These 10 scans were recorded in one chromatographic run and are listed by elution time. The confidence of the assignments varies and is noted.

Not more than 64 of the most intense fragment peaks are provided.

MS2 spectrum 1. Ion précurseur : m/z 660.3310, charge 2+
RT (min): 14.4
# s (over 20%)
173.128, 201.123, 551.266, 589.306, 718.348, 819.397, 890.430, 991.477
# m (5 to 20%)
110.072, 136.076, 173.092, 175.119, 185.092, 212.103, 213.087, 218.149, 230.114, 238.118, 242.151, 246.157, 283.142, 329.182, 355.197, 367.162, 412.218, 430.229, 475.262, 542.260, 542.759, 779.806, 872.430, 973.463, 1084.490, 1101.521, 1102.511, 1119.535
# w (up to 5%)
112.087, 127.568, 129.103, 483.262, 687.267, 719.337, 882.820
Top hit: SLQTATENTQAR
Match confidence: 99%
Fragment assignments: Imm-R-NH3 (112.087), internal-TA (173.092), a2 (173.128), y1 (175.119), b2 (201.123), internal-QT-H2O (212.103), internal-QT (230.114), internal-LQ (242.151), y2 (246.157), b3 (329.182), b4-H2O (412.218), b4 (430.229), y4 (475.262), y10-H2O 2+ (551.266), y5 (589.306), y6 (718.348), y7 (819.397), y8 (890.430), y9-H2O (973.463), y9 (991.477), y10-H2O (1101.521), y10-NH3 (1102.511), y10 (1119.535)

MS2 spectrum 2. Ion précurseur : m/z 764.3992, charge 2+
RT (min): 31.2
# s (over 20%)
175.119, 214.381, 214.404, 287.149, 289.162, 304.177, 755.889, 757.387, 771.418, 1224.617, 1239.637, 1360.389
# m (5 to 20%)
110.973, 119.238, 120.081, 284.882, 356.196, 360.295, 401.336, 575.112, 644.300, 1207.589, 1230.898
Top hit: FRPGVVDLPEENR
Match confidence: 90%
Fragment assignments: Imm-F (120.081), y1 (175.119), b2-NH3 (287.149), y2 (289.162), b2 (304.177), y5 (644.300), parent-NH3 2+ (755.889), y6 (757.387), b7 (771.418), y11-NH3 (1207.589), y11 (1224.617), b11 (1239.637)

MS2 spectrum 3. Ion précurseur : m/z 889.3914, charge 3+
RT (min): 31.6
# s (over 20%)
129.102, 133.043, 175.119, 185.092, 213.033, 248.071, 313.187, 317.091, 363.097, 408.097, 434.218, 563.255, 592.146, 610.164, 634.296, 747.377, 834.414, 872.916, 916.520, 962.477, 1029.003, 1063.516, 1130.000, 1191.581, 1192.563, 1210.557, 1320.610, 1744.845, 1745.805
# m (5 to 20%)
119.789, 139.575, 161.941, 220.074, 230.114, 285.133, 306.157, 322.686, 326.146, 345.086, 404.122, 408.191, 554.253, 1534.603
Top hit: SC(cam)C(cam)SDPSKPGGNVEGATQSLAEQMR
Match confidence: 99%
Fragment assignments: Imm-C(cam) (133.043), y1 (175.119), internal-PS (185.092), a2 (220.074), internal-TQ (230.114), b2 (248.071), y2 (306.157), internal-PSK (313.187), internal-PGGN (326.146), internal-C(cam)SD-H2O (345.086), internal-C(cam)SD (363.097), b3 (408.097), y3 (434.218), internal-PGGNVE (554.253), y4 (563.255), b5-H2O (592.146), b5 (610.164), y5 (634.296), y6 (747.377), y7 (834.414), y17 2+ (872.916), y8 (962.477), y20 2+ (1029.003), y9 (1063.516), y11 (1191.581), y12 (1320.610), y17 (1744.845)

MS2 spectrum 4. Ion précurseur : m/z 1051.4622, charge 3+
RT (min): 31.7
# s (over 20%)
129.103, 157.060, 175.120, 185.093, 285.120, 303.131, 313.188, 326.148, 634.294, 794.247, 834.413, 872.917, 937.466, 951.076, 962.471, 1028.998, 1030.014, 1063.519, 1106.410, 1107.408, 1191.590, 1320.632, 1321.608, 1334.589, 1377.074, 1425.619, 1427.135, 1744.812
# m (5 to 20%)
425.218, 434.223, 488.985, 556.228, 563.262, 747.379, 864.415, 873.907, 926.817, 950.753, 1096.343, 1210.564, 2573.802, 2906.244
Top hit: SSQPSSC(cam)C(cam)SDPSKPGGNVEGATQSLAEQMR
Match confidence: 90%
Fragment assignments: b2-H2O (157.060), y1 (175.120), internal-PS (185.093), b3-H2O (285.120), b3 (303.131), internal-PSK (313.188), internal-PGGN (326.148), y3 (434.223), b6-H2O (556.228), y4 (563.262), y5 (634.294), y6 (747.379), y7 (834.413), y17-NH3 2+ (864.415), y17 2+ (872.917), y27 3+ (950.753), y8 (962.471), y20 2+ (1028.998), y9 (1063.519), y11 (1191.590), y12 (1320.632), y26 2+ (1377.074), y27 2+ (1425.619), y17 (1744.812)

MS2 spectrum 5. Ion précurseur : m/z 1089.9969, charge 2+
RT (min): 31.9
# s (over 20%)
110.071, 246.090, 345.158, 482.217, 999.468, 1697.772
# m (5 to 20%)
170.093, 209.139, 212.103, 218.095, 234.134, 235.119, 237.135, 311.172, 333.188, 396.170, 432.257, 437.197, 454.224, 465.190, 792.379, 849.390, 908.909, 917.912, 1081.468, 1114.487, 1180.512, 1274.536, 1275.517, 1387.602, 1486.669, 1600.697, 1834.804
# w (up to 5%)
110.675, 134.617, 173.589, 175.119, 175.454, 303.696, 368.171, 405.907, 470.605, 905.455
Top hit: NMVHPNVIC(cam)DGC(cam)N(-nh3)GPVVGTR
Match confidence: 70%
Fragment assignments: Imm-H (110.071), y1 (175.119), internal-VH-CO (209.139), internal-PN (212.103), a2 (218.095), internal-HP (235.119), internal-VH (237.135), b2 (246.090), internal-PNV (311.172), y3 (333.188), b3 (345.158), y4 (432.257), a4 (454.224), b4-NH3 (465.190), b4 (482.217), b7 (792.379), y16 2+ (849.390), b8 (905.455), y17-H2O 2+ (908.909), y17 2+ (917.912), y10 (999.468), parent-NH3 2+ (1081.468), y11 (1114.487), b10 (1180.512), y12 (1274.536), y13 (1387.602), y14 (1486.669), y15 (1600.697), y16 (1697.772), y17 (1834.804)

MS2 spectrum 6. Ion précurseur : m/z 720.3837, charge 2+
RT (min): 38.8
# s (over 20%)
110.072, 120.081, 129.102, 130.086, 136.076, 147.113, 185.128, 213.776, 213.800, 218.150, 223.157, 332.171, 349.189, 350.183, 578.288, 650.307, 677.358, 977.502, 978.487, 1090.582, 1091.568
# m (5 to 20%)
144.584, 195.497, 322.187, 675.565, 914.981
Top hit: (+26)-VSHIDVITAEMAK
Match confidence: 85%
Fragment assignments: Imm-H (110.072), y1-H2O (129.102), y1-NH3 (130.086), y1 (147.113), a2 (185.128), y2 (218.150), a3 (322.187), b3-H2O (332.171), y3 (349.189), b3 (350.183), b5 (578.288), y6 (650.307), b6 (677.358), y9 (977.502), y10 (1090.582), b10 (1091.568)

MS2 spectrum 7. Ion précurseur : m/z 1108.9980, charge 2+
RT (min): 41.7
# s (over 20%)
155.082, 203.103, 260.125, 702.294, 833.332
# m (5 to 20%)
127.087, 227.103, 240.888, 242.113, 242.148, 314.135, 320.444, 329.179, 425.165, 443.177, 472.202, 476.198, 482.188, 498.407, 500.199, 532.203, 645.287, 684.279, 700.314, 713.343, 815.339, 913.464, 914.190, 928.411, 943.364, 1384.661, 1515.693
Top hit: EVDPSTGELQSLQMPESEGPS
Match confidence: 90%
Fragment assignments: internal-GP-CO (127.087), internal-GP (155.082), y2 (203.103), internal-PE (227.103), y3-H2O (242.113), internal-LQ (242.148), y3 (260.125), internal-PES (314.135), internal-LQS (329.179), internal-PESE (443.177), internal-PSTGE (472.202), y5 (476.198), internal-PESEG (500.199), y7-H2O (684.279), y7 (702.294), b8 (815.339), y8 (833.332), b13 (1384.661), b14 (1515.693)

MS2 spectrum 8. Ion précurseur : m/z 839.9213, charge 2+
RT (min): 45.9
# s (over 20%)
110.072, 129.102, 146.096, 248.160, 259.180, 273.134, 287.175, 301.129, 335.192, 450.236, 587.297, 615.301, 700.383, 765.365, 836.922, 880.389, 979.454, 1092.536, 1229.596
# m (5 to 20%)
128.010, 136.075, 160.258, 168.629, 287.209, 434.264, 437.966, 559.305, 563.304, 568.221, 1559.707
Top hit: (+26)-LFYHIVDSDEVSTK
Match confidence: 90%
Fragment assignments: Imm-H (110.072), y1-H2O (129.102), Imm-Y (136.075), y2 (248.160), a2 (259.180), internal-YH-CO (273.134), b2 (287.175), internal-YH (301.129), y3 (335.192), y4 (434.264), b3 (450.236), a4 (559.305), y5 (563.304), b4 (587.297), y11 2+ (615.301), b5 (700.383), y7 (765.365), y8 (880.389), y9 (979.454), y10 (1092.536), y11 (1229.596)

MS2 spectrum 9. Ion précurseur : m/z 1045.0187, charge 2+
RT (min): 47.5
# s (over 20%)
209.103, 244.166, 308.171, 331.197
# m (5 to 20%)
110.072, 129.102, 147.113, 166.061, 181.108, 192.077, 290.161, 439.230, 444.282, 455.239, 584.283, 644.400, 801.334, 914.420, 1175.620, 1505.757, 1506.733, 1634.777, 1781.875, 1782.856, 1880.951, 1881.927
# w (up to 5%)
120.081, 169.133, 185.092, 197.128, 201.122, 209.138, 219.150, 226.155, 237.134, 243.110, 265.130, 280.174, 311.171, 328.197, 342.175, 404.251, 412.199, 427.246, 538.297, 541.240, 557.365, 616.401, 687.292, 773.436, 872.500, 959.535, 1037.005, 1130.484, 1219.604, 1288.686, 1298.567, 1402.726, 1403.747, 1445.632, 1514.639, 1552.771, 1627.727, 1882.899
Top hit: AHVFECNLESSVESIISPK
Match confidence: 99%
Fragment assignments: Imm-H (110.072), Imm-F (120.081), y1-H2O (129.102), y1 (147.113), a2 (181.108), internal-SP (185.092), internal-SI (201.122), b2 (209.103), internal-HV-CO (209.138), y2-H2O (226.155), internal-HV (237.134), y2 (244.166), a3 (280.174), b3-H2O (290.161), b3 (308.171), y3 (331.197), a4 (427.246), y4 (444.282), b4 (455.239), y5 (557.365), b5 (584.283), y6 (644.400), b6 (687.292), y7 (773.436), b7 (801.334), y8 (872.500), b8 (914.420), y9 (959.535), b10 (1130.484), y11 (1175.620), y12 (1288.686), b12-H2O (1298.567), y13 (1402.726), b13 (1445.632), y14 (1505.757), b14-H2O (1514.639), b15-H2O (1627.727), y15 (1634.777), y16 (1781.875), y17 (1880.951)

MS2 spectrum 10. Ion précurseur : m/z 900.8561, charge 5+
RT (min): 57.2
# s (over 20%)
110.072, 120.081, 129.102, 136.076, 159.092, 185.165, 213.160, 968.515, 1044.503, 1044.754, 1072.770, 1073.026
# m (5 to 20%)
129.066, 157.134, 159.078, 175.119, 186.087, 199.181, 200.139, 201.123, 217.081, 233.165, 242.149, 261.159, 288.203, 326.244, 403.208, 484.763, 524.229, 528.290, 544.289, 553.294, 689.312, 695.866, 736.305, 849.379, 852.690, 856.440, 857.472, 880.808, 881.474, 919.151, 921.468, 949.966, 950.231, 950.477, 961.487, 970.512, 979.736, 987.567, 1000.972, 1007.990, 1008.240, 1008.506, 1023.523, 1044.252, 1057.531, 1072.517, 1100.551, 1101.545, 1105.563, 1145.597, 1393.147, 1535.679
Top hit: VLIFDDSFEHEVWQDASSFRLIFIVDVWHPELTPQQR at M+1
Match confidence: 90%
Fragment assignments: Imm-H (110.072), Imm-F (120.081), Imm-W (159.092), y1 (175.119), a2 (185.165), b2 (213.160), internal-IF-CO (233.165), internal-IF (261.159), b3 (326.244), y8 2+ (484.763), y4 (528.290), y9-H2O 2+ (544.289), y9 2+ (553.294), y11 2+ (695.866), y24 3+ (961.487), y8 (968.515), y25 3+ (1023.523), y9 (1105.563)

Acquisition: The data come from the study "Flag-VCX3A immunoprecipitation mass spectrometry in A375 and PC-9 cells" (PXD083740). Taxon: Homo sapiens. Experimental condition: material: nuclear extract; genotype: doxycycline-inducible 3xFlag-VCX3A; extract: anti-Flag immunoprecipitate. Digestion: trypsin. Instrument: Q Exactive HF; fragmentation: HCD.